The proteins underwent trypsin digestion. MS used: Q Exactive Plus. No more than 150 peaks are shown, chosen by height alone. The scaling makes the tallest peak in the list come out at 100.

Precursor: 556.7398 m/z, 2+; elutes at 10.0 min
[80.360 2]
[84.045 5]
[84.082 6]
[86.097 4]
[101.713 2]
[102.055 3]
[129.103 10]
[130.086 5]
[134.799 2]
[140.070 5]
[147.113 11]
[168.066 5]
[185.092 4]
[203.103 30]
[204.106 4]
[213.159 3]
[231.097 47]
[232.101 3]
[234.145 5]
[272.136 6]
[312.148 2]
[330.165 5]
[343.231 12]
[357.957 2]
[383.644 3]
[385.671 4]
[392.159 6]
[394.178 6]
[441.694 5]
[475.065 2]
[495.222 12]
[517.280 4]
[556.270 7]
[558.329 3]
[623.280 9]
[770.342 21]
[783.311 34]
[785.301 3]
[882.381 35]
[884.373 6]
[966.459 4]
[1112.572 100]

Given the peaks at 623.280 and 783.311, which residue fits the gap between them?
They sit 160.031 apart, and that matches cysteine (C) with carbamidomethylation (residue mass 160.031).

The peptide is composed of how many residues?
A total of 9 residues.

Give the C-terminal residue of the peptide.
Lysine, symbol K.

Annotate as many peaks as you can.
147.113 (y1 +K), 234.145 (y2 +S), 394.178 (y3 +C(+57.02)), 495.222 (y4 +T), 623.280 (y5 +Q), 312.148 (y5 2+), 783.311 (y6 +C(+57.02)), 392.159 (y6 2+), 882.381 (y7 +V), 441.694 (y7 2+), 231.097 (b2 +TE), 330.165 (b3 +V), 129.103 (y1-H2O), 130.086 (y1-NH3), 383.644 (y6-NH3 2+), 203.103 (a2), 84.045 (imm. E-H2O), 84.082 (imm. K-NH3), 102.055 (imm. E), 204.106 (a2 M+1), 232.101 (b2 M+1)

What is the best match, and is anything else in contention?
TEVC(+57.02)QTC(+57.02)SK [99%]

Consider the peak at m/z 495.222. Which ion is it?
m/z 495.222 is labelled y4, which refers to the last 4 residues (TCSK), charge 1+.

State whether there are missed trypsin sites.
Count: 0.

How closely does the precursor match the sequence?
m/z calculated: 556.7392. Resulting error: +1.1 ppm.